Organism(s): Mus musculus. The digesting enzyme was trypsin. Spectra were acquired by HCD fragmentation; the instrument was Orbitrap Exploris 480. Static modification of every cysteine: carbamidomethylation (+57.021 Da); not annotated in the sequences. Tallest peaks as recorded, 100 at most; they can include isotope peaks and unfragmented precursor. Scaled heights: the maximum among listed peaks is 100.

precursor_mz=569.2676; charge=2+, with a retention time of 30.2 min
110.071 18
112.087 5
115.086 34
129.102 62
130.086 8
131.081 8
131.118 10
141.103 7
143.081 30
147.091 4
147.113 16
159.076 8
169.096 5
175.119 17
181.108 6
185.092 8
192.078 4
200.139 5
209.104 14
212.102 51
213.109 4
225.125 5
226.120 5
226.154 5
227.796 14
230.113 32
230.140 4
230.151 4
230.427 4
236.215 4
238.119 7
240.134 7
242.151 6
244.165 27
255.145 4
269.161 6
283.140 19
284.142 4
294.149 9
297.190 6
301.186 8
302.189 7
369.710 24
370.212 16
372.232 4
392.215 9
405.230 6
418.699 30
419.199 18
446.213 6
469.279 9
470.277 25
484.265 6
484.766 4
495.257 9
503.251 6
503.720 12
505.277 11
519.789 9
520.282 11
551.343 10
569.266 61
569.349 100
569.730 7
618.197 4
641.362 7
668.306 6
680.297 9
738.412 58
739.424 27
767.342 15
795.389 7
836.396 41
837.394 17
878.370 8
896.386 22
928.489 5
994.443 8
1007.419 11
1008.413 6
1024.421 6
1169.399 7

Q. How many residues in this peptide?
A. The peptide is 10 residues long.

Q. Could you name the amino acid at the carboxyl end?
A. Residue: lysine (K).

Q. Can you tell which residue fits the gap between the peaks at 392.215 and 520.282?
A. The step is 128.067; glutamine (Q) has residue mass 128.059 and matches it.

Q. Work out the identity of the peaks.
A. 129.102 y1-H2O, 130.086 y1-NH3, 147.113 y1, 225.125 b2-NH3, 230.151 y2-H2O, 242.151 b2, 392.215 y4, 503.251 y5-NH3, 503.720 y9-H2O++, 520.282 y5, 569.266 p++, 680.297 y6, 767.342 y7, 878.370 y8-H2O, 896.386 y8, 1007.419 y9-NH3, 1024.421 y9

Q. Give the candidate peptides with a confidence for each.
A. IQESCQSGTK (prob. 0.90)

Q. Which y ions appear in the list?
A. y1, y4, y5, y6, y7, y8 and y9.

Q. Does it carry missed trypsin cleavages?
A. No missed sites.

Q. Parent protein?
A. Protein PIMREG (Pimreg, Q8BFY7), residues 98 to 107.

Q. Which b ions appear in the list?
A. b2.